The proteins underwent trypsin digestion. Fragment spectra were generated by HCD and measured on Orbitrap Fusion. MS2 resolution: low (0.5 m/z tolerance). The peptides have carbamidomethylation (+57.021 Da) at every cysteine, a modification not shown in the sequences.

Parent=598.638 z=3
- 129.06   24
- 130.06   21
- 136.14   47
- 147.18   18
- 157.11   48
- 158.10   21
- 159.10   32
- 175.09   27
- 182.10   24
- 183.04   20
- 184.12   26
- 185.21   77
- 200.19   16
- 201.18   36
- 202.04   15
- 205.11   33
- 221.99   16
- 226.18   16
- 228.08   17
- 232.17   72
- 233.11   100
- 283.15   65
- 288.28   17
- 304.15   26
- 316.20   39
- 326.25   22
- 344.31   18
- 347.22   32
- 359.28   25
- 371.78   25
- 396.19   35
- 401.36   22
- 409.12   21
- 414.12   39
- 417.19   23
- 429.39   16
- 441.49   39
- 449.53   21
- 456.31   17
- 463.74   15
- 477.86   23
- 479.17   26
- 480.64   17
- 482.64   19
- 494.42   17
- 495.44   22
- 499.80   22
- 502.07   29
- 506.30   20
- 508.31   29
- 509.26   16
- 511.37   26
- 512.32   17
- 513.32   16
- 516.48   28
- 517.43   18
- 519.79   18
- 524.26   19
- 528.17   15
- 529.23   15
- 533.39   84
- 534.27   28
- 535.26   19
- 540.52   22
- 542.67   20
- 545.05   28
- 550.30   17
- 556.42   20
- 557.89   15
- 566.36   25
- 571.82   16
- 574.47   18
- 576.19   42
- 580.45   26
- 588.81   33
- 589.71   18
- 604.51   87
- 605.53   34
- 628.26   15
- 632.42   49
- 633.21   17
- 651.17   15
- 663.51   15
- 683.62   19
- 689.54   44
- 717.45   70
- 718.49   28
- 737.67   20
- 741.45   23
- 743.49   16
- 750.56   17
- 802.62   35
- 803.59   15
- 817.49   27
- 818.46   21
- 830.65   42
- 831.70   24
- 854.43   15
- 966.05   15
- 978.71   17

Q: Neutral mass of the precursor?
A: In daltons, 1792.892, from (m/z − 1.00728) × 3.

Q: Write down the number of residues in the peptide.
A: The peptide has 16 residues.

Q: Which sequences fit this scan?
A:
#1 RGLNYIIM(ox)GQVGEDGR (99%)

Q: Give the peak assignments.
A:
604.51  b5
533.39  y5
232.17  y2
717.45  b6
632.42  y6
136.14  immonium Y
830.65  b7
441.49  b4
605.53  b5 isotope
347.22  y3
718.49  b6 isotope
534.27  y5 isotope
817.49  y8
175.09  y1
831.70  b7 isotope

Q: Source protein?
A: Procollagen C-endopeptidase enhancer 2 (PCOLCE2, Q9UKZ9), residues 372 to 387.

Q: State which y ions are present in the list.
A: y1, y2, y3, y5, y6 and y8.

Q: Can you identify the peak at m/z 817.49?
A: The peak at m/z 817.49 is the ion y8, which here means the last 8 residues (GQVGEDGR), charge 1+.

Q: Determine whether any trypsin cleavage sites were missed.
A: n = 1; after R1.